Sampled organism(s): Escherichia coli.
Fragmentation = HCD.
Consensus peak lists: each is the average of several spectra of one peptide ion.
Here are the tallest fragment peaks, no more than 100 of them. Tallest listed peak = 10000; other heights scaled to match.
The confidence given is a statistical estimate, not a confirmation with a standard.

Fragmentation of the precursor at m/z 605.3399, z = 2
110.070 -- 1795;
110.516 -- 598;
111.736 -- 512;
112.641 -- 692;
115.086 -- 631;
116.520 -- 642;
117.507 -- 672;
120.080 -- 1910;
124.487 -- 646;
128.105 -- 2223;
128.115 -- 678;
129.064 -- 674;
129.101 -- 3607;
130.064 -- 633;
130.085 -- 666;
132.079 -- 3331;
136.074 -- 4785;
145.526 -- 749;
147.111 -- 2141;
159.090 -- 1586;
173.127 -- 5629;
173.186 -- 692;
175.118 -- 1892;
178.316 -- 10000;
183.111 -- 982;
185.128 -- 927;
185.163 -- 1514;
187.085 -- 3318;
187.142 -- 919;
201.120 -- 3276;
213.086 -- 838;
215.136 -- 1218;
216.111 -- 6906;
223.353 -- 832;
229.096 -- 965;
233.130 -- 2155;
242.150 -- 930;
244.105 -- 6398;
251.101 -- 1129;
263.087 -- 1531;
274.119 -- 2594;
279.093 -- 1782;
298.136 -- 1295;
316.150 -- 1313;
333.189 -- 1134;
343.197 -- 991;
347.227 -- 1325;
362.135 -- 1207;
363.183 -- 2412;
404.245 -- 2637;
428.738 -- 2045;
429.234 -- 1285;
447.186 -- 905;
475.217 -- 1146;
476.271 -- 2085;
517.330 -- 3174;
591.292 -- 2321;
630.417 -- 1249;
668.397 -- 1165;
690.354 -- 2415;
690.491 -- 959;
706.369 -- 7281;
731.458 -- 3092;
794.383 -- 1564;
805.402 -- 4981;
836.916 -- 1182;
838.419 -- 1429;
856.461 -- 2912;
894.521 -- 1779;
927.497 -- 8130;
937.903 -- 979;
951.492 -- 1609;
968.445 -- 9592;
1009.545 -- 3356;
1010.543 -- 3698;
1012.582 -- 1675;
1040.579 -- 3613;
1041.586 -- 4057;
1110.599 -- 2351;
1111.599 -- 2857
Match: VTDYTILGTVK
Confidence: 99%
Other candidates: none close
Modifications: none; Explained intensity: 27%; Bond coverage: 9 of 10; Protein's organism: Escherichia coli
Fragment matches:
y(1)+ +K: 147.111
y(3)+ +TV: 347.227
y(4)+ +G: 404.245
y(5)+ +L: 517.330
y(6)+ +I: 630.417
y(7)+ +T: 731.458
y(8)+ +Y: 894.521
y(9)+ +D: 1009.545
y(10)+ +T: 1110.599
b(2)+ +VT: 201.120
b(3)+ +D: 316.150
y(1)-H2O+: 129.101
y(1)-NH3+: 130.085
b(2)-H2O+: 183.111
b(3)-H2O+: 298.136
a(2)+: 173.127
imm Y: 136.074
y(9)+ M+1: 1010.543
y(10)+ M+1: 1111.599